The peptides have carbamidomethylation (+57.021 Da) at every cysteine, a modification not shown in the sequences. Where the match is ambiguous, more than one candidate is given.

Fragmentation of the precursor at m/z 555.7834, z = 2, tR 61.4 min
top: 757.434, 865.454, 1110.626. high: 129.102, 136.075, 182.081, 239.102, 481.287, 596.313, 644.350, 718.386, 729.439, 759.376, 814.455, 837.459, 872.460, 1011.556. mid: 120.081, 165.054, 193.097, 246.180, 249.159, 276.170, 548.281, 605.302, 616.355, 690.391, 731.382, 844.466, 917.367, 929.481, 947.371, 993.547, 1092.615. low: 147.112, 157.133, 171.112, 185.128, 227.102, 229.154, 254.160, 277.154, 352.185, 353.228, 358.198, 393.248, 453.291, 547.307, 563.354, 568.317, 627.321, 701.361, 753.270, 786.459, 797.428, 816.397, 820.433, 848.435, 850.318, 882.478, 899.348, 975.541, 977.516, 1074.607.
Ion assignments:
182.081	y1 +Y
239.102	y2 +G
352.185	y3 +L
596.313	b5
759.376	b6 +Y
872.460	b7 +L
929.481	b8 +G
568.317	a5
731.382	a6
844.466	a7
353.228	internal PRV
481.287	internal PRVQ
644.350	internal PRVQY
757.434	internal PRVQYL
136.075	imm(Y)
ID: DPRVQYLGY
Assignment confidence: secure
Lower-ranked matches: none
PTMs: none; Molecular formula: C51H75N13O15; Error: +1.5 ppm; Bond coverage: 4 of 8; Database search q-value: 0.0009; Source protein: Terminal uridylyltransferase 4 (TUT4, Q5TAX3); Protein positions: 1092-1100

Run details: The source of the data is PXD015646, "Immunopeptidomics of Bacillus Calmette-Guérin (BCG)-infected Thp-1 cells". The sample: organism: Homo sapiens infected with Mycobacterium bovis BCG; strain: THP-1; material: macrophage-like cells (PMA-differentiated); treatment: infection with BCG-GFP; extract: HLA class I-bound peptides (W6/32 immunoprecipitation); fraction: pooled odd HPLC fractions. These are peptides measured without any protease digest. The mass spectrometer used for acquisition was Orbitrap Fusion Lumos.